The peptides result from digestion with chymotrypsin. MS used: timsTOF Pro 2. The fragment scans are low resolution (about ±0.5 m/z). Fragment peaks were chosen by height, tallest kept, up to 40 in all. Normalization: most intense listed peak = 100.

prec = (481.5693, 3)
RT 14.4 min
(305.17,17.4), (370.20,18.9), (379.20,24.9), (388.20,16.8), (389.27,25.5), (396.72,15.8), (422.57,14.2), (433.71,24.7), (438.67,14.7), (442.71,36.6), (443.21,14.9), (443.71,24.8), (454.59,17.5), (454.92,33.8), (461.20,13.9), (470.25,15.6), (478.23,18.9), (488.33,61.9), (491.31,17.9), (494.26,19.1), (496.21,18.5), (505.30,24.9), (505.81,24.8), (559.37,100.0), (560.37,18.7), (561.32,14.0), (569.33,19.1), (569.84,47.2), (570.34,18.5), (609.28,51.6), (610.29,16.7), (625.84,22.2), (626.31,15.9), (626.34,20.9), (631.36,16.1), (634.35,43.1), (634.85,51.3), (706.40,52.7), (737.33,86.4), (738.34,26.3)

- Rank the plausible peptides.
  LHNEDQM(+15.99)AVEKL
Conf.: very strong

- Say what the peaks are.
  305.17 [b5^2]; 389.27 [y3]; 442.71 [b7^2]; 478.23 [b8^2]; 488.33 [y4]; 494.26 [b4]; 559.37 [y5]; 560.37 [y5 isotope]; 609.28 [b5]; 610.29 [b5 isotope]; 706.40 [y6]; 737.33 [b6]; 738.34 [b6 isotope]